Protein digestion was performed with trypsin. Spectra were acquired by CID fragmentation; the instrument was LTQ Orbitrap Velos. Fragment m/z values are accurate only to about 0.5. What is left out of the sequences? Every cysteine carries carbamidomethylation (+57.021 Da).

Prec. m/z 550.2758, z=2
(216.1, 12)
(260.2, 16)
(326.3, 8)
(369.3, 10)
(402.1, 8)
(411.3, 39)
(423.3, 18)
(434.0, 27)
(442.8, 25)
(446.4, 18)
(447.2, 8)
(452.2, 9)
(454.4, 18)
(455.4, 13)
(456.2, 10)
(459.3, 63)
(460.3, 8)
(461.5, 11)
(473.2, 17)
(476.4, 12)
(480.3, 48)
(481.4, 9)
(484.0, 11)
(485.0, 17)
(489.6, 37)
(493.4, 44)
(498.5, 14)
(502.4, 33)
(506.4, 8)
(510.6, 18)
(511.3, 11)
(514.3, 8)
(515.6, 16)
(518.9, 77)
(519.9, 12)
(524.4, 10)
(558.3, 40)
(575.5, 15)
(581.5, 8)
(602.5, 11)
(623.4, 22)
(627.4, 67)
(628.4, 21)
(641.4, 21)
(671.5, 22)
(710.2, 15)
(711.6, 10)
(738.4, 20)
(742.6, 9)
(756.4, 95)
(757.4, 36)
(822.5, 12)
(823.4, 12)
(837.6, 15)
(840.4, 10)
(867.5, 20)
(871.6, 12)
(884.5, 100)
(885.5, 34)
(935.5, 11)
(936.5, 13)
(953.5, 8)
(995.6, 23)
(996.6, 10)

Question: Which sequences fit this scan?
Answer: NTQEFGYIK (firm)

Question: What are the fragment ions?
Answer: b2 at 216.1, y2 at 260.2, b3-H2O at 326.3, y3 at 423.3, y7^2+ at 442.8, b4 at 473.2, y4 at 480.3, y4 isotope at 481.4, y8^2+ at 493.4, y5 at 627.4, y5 isotope at 628.4, y6-H2O at 738.4, y6 at 756.4, y6 isotope at 757.4, b7-H2O at 822.5, b7-NH3 at 823.4, b7 at 840.4, y7 at 884.5, y7 isotope at 885.5, b8-H2O at 935.5, b8-NH3 at 936.5, b8 at 953.5

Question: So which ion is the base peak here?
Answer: At m/z 884.5 the ion is y7, which denotes the last 7 residues (QEFGYIK), charge 1+.

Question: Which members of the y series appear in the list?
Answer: y2, y3, y4, y5, y6, y7 and y8.